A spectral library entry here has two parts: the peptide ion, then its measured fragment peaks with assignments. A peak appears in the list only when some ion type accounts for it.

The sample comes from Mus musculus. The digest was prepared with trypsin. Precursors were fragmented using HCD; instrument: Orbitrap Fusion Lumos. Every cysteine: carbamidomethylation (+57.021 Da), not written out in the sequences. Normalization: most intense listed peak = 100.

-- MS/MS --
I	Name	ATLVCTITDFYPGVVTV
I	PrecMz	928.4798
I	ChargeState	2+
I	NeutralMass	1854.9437
peak	mass/charge	abundance [%]	label
1	155.08	27.3	b2-H2O
2	201.12	34.7	y2-H2O
3	219.13	66.7	y2
4	254.15	48.6	internal PGV
5	268.17	35.7	b3-H2O
6	286.18	8.8	b3
7	300.19	6.9	y3-H2O
8	318.14	5.3	internal YPG
9	318.20	14.0	y3
10	353.22	45.2	internal PGVV
11	357.25	8.4	a4
12	364.15	4.0	internal TDF
13	385.24	20.8	b4
14	417.21	4.6	internal YPGV
15	454.27	22.8	internal PGVVT
16	527.21	4.2	internal TDFY
17	545.27	7.7	b5
18	553.33	7.2	y6-H2O
19	571.34	100.0	y6
20	628.31	10.3	b6-H2O
21	646.32	8.2	b6
22	734.41	19.4	y7
23	741.40	17.6	b7-H2O
24	759.41	9.7	b7
25	842.44	4.8	b8-H2O
26	860.45	4.7	b8
27	957.47	5.3	b9-H2O
28	975.48	15.5	b9
29	1094.56	7.5	a10
30	1104.54	16.0	b10-H2O
31	1122.55	19.6	b10
32	1267.60	18.2	b11-H2O
33	1268.60	19.8	b11-H2O isotope
34	1285.61	18.5	b11
35	1286.61	19.8	b11 isotope
36	1439.68	4.9	b13
37	1440.69	7.7	b13 isotope
Confidence in the match: 0.99

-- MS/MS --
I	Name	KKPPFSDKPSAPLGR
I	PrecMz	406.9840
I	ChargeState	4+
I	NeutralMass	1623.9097
peak	mass/charge	abundance [%]	label
1	175.12	16.9	y1
2	183.15	8.9	internal PL-CO
3	211.14	4.9	internal PL
4	215.11	6.0	y2-NH3
5	221.64	59.8	y4(2+)
6	226.15	5.0	b4(2+)
7	232.14	28.8	y2
8	240.17	10.0	b2-NH3
9	244.13	3.7	internal DK
10	328.20	5.2	y3-NH3
11	342.18	3.2	internal PPF
12	345.22	50.1	y3
13	349.20	4.5	y7(2+)
14	424.27	4.6	y4-H2O
15	425.25	9.3	y4-NH3
16	442.28	100.0	y4
17	447.19	3.2	internal PFSD
18	513.31	9.8	y5
19	514.28	4.6	y10(2+)
20	544.24	14.7	internal PPFSD
21	583.81	3.3	b11-NH3(2+)
22	587.81	4.7	y11(2+)
23	600.35	16.5	y6
24	672.33	12.3	internal PPFSDK
25	697.40	50.9	y7
26	783.40	3.4	b7-NH3
27	800.43	3.1	b7
Confidence in the match: 0.99